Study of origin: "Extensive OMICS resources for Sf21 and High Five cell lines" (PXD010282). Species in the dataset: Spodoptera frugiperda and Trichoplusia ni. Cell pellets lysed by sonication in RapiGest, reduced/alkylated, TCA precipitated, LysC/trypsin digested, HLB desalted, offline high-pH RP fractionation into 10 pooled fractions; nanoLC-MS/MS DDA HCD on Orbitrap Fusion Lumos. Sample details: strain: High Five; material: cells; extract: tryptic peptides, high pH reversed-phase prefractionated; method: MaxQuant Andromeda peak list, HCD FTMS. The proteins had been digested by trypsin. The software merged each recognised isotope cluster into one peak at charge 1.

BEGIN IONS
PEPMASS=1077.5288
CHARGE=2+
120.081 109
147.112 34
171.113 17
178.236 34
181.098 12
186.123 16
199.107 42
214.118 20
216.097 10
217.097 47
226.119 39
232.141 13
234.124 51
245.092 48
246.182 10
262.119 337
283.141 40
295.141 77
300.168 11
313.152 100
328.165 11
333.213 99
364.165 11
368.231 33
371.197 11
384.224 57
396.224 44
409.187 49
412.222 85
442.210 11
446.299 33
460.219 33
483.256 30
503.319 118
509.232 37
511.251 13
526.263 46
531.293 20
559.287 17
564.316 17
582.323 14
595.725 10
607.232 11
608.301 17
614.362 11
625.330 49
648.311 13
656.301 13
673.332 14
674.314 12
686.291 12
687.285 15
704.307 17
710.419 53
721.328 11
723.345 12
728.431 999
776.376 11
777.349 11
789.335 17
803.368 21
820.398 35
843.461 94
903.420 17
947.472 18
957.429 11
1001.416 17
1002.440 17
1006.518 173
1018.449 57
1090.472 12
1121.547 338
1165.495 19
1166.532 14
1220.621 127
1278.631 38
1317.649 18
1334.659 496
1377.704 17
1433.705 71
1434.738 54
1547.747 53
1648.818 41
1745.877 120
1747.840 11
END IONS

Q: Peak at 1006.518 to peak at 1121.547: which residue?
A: Observed difference: 115.029. Matching residue: aspartate (D). Residue mass: 115.027.

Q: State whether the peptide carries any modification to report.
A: The answer is no.

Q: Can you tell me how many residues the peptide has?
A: 19 amino acid residues.

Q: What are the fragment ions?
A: 120.081 (imm(F)), 147.112 (y1), 171.113 (internal GL), 181.098 (internal PT-H2O), 186.123 (internal NV-CO), 199.107 (internal PT), 214.118 (internal NV), 216.097 (internal TN), 226.119 (internal PQ), 234.124 (a2), 245.092 (b2-NH3), 246.182 (y2), 262.119 (b2), 283.141 (internal PQG), 295.141 (internal PTN-H2O), 313.152 (internal PTN), 333.213 (y3), 396.224 (internal PQGL), 409.187 (b3), 412.222 (internal PTNV), 446.299 (y4), 460.219 (internal NFPT), 483.256 (internal PQGLS), 503.319 (y5), 526.263 (internal PTNVN), 582.323 (internal PQGLSV), 625.330 (internal PTNVNV), 704.307 (b6-NH3), 710.419 (y7-H2O), 721.328 (b6), 728.431 (y7), 803.368 (b7-NH3), 820.398 (b7), 843.461 (y8), 1006.518 (y9), 1121.547 (y10), 1220.621 (y11), 1334.659 (y12), 1648.818 (y15), 1745.877 (y16)

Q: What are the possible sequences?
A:
1. FNFPTNVNVDYDPQGLSVK, near certain